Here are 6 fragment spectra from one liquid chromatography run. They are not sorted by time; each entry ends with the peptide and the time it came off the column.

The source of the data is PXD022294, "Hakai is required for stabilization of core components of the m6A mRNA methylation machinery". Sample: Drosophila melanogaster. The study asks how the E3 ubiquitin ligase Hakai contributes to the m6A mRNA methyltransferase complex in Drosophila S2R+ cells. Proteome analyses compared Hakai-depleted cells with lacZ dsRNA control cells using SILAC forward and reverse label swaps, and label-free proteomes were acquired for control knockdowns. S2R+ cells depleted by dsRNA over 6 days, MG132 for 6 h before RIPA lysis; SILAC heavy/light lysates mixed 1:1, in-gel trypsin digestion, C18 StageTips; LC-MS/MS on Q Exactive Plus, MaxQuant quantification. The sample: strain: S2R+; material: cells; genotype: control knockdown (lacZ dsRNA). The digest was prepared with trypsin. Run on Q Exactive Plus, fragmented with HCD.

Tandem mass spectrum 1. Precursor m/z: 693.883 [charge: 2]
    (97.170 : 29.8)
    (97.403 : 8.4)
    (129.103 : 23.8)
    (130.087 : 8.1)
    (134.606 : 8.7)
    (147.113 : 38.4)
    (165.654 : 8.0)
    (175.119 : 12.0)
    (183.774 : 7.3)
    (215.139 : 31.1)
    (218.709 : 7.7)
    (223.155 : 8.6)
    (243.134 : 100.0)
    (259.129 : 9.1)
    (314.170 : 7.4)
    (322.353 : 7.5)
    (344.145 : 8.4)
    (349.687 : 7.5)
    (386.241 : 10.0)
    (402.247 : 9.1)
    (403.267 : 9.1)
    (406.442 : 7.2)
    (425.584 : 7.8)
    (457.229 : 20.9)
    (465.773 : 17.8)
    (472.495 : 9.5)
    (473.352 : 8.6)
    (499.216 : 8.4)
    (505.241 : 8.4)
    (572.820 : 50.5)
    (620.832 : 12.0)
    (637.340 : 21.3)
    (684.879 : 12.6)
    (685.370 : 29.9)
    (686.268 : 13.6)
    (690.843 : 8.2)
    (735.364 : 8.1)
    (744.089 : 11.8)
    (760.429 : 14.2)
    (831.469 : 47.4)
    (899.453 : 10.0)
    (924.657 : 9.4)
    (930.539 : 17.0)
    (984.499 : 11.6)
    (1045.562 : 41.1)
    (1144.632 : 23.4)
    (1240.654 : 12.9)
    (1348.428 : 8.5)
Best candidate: LEVDVANKDQKK
Probability correct: 99%
Also possible: none close
Fragment matches: 147.11 = y1+; 403.27 = y3+; 760.43 = y6+; 831.47 = y7+; 930.54 = y8+; 465.77 = y8++; 1045.56 = y9+; 1144.63 = y10+; 572.82 = y10++; 637.34 = y11++; 243.13 = b2+; 457.23 = b4+; 984.50 = b9+; 1240.65 = b11+; 620.83 = b11++; 129.10 = y1-H2O+; 130.09 = y1-NH3+; 386.24 = y3-NH3+; 215.14 = a2+; 684.88 = precursor-H2O++; 685.37 = precursor-NH3++; 314.17 = int. VDV; 344.15 = int. EVD
Recorded at 38.4 min

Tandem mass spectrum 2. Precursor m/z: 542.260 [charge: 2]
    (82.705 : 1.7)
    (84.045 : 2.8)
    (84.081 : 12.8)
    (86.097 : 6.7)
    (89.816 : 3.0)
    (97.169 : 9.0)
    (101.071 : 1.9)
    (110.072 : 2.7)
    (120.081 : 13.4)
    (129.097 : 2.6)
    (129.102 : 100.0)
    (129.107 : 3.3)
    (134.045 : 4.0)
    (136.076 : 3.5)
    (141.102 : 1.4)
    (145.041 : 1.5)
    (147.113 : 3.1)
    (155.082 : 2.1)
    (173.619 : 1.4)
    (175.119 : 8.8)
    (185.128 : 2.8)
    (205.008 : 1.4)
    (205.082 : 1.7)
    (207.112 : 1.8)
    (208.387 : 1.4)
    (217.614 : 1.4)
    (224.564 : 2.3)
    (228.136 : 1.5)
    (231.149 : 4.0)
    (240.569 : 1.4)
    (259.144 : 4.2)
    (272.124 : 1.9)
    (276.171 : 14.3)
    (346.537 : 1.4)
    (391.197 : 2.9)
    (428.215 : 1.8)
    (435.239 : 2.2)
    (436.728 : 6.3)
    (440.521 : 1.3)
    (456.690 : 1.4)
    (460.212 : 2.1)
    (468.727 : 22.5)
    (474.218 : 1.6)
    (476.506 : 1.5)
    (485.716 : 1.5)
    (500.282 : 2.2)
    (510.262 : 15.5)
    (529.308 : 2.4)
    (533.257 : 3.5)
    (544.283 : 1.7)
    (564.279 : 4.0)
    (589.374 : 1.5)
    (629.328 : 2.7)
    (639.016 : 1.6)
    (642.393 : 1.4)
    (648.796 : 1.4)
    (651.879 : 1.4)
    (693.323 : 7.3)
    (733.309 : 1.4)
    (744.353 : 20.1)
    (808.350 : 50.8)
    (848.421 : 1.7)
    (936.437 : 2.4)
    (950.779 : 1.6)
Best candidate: FKDEEM(ox)IR
Probability correct: 99%
Also possible: none close
Fragment matches: 175.12 = y1+; 435.24 = y3+; 564.28 = y4+; 693.32 = y5+; 808.35 = y6+; 936.44 = y7+; 468.73 = y7++; 276.17 = b2+; 391.20 = b3+; 500.28 = y4-CH4SO+; 629.33 = y5-CH4SO+; 744.35 = y6-CH4SO+; 436.73 = y7-CH4SO++; 460.21 = y7-NH3++; 259.14 = b2-NH3+; 510.26 = precursor-CH4SO++; 533.26 = precursor-H2O++; 84.05 = E-H2O immonium; 84.08 = K-NH3 immonium; 86.10 = L/I immonium; 120.08 = F immonium
Recorded at 40.1 min

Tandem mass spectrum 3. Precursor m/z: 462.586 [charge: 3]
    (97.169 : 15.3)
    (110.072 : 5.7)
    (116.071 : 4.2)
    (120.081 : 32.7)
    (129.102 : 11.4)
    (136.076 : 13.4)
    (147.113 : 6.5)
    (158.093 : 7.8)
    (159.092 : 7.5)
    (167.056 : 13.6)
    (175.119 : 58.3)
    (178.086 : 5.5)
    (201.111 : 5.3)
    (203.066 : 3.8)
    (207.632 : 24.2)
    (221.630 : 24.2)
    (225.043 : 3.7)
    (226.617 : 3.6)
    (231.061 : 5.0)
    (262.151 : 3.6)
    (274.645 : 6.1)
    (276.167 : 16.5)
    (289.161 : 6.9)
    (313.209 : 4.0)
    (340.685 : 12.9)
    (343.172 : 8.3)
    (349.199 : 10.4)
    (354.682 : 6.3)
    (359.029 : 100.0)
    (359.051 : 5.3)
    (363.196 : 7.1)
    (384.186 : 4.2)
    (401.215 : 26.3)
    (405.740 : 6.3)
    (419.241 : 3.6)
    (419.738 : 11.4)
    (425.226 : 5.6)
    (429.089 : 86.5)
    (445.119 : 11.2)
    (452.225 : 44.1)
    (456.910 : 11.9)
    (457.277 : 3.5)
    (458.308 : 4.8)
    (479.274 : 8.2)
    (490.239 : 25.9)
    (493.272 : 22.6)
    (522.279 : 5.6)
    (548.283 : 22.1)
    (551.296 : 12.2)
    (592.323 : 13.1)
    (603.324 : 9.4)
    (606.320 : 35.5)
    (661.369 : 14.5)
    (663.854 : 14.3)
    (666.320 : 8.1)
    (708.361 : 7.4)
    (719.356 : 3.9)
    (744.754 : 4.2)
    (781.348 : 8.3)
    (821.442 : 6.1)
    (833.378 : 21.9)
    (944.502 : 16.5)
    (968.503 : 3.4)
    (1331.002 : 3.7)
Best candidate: RREPWLFPER
Probability correct: 99%
Also possible: none close
Fragment matches: 175.12 = y1+; 401.22 = y3+; 201.11 = y3++; 548.28 = y4+; 274.65 = y4++; 661.37 = y5+; 944.50 = y7+; 313.21 = b2+; 221.63 = b3++; 363.20 = b5++; 419.74 = b6++; 493.27 = b7++; 606.32 = b9++; 158.09 = y1-NH3+; 384.19 = y3-NH3+; 425.23 = b3-NH3+; 522.28 = b4-NH3+; 708.36 = b5-NH3+; 354.68 = b5-NH3++; 821.44 = b6-NH3+; 968.50 = b7-NH3+; 456.91 = precursor-NH3+++; 120.08 = F immonium; 159.09 = W immonium
Another precursor seems to contribute: RGEFLDDVYNR, charge 3, m/z 461.89; its peaks: 289.16 = y2+; 343.17 = b3+; 452.23 = y3+; 490.24 = b4+; 551.30 = y4+; 603.32 = b5+; 666.32 = y5+; 781.35 = y6+; 833.38 = b7+
Recorded at 104.1 min

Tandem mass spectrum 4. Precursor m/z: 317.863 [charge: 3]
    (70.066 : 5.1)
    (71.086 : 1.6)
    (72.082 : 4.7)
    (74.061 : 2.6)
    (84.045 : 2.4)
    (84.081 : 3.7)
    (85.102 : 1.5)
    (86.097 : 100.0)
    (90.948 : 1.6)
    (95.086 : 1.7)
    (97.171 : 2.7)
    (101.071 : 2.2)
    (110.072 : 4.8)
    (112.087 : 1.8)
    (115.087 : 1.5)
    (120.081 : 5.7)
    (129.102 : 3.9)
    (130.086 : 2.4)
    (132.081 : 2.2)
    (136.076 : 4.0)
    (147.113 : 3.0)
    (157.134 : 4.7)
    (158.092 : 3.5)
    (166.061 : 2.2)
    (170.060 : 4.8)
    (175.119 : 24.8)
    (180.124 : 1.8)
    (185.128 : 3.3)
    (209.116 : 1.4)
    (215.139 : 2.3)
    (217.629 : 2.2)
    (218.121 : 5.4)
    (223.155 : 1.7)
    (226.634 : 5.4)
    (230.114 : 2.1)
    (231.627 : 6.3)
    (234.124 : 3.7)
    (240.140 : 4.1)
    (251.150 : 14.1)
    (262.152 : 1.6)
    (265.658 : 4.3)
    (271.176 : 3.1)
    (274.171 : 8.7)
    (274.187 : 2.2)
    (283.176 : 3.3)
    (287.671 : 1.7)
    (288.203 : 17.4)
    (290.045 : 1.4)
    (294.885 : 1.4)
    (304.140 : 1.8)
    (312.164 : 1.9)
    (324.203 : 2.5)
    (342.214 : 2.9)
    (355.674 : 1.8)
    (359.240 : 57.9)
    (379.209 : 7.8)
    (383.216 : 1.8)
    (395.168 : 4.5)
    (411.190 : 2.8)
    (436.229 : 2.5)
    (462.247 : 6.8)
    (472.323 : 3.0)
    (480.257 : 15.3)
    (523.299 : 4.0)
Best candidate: LHQTLALR
Probability correct: 99%
Also possible: none close
Fragment matches: 175.12 = y1+; 288.20 = y2+; 359.24 = y3+; 180.12 = y3++; 472.32 = y4+; 251.15 = b2+; 379.21 = b3+; 480.26 = b4+; 158.09 = y1-NH3+; 271.18 = y2-NH3+; 342.21 = y3-NH3+; 462.25 = b4-H2O+; 231.63 = b4-H2O++; 223.16 = a2+; 157.13 = int. LA-CO; 185.13 = int. LA; 215.14 = int. TL; 230.11 = int. QT; 74.06 = T immonium; 84.05 = Q-NH3 immonium; 86.10 = L/I immonium; 101.07 = Q immonium; 110.07 = H immonium; 112.09 = R-NH3 immonium
Recorded at 59.4 min

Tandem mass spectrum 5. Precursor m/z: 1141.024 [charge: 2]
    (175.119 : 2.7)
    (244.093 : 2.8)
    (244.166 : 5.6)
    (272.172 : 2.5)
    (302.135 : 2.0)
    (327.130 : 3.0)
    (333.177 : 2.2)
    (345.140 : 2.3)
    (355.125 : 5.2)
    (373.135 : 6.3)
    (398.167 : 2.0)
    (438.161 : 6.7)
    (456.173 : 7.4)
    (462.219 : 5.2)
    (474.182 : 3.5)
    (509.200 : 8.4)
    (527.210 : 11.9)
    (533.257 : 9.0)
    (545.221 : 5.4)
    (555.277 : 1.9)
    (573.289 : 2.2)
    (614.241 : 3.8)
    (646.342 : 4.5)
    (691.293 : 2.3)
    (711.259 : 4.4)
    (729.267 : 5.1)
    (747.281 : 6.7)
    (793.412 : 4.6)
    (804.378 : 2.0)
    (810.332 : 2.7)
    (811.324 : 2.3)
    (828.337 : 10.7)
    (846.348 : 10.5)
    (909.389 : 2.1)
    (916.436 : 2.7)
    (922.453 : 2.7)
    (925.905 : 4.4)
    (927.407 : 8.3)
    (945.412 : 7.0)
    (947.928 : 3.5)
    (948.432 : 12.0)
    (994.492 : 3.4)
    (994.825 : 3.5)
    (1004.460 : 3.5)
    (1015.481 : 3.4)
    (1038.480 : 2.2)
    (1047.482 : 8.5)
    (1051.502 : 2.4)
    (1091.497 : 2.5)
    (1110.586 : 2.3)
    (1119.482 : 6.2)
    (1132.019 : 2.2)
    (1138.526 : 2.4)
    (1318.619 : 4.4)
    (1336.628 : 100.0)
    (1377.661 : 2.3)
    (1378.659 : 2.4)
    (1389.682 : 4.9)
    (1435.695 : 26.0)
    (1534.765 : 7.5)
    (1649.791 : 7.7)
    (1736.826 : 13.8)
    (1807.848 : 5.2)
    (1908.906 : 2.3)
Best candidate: EDQTASDVVPTSEEFLAEDAK
Probability correct: 99%
Also possible: none close
Fragment matches: 333.18 = y3+; 462.22 = y4+; 533.26 = y5+; 646.34 = y6+; 793.41 = y7+; 922.45 = y8+; 1051.50 = y9+; 1138.53 = y10+; 1336.63 = y12+; 1435.70 = y13+; 1534.77 = y14+; 1649.79 = y15+; 1736.83 = y16+; 1807.85 = y17+; 1908.91 = y18+; 373.14 = b3+; 474.18 = b4+; 545.22 = b5+; 747.28 = b7+; 846.35 = b8+; 945.41 = b9+; 1318.62 = y12-H2O+; 355.13 = b3-H2O+; 456.17 = b4-H2O+; 527.21 = b5-H2O+; 614.24 = b6-H2O+; 729.27 = b7-H2O+; 828.34 = b8-H2O+; 927.41 = b9-H2O+; 345.14 = a3+; 1132.02 = precursor-H2O++; 244.09 = int. DQ; 302.14 = int. SDV; 691.29 = int. PTSEEF
Recorded at 153.8 min

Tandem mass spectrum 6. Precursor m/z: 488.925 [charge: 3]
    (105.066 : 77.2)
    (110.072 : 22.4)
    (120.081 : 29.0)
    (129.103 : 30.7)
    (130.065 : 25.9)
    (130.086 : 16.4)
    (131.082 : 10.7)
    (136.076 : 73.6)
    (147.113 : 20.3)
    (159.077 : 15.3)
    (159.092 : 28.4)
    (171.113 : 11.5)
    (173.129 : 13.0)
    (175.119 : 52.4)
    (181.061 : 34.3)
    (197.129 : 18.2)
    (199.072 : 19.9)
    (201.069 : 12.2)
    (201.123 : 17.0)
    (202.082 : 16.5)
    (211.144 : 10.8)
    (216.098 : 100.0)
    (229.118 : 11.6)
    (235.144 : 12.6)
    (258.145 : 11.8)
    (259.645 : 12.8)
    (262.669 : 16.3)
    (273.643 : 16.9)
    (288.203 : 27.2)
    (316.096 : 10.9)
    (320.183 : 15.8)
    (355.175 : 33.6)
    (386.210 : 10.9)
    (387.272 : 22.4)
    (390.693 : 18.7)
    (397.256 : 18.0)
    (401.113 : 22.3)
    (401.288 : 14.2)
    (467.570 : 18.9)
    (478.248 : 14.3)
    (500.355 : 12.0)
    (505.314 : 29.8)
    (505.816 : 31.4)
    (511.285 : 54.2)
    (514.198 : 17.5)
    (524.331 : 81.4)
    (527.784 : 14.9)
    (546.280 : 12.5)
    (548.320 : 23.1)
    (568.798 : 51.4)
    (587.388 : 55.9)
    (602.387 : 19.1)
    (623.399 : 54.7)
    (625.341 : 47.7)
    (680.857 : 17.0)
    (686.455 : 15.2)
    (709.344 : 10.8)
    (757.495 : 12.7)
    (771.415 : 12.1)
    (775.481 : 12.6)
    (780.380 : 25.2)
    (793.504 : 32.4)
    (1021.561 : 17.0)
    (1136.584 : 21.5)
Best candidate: SQIDC(nem)GLVHVLR
Probability correct: 99%
Also possible: none close
Fragment matches: 175.12 = y1+; 288.20 = y2+; 387.27 = y3+; 524.33 = y4+; 262.67 = y4++; 623.40 = y5+; 793.50 = y7+; 397.26 = y7++; 1021.56 = y8+; 511.29 = y8++; 1136.58 = y9+; 568.80 = y9++; 625.34 = y10++; 216.10 = b2+; 680.86 = y11-NH3++; 199.07 = b2-NH3+; 401.11 = int. DC(nem)G; 514.20 = int. IDC(nem)G; 110.07 = H immonium
Recorded at 149.5 min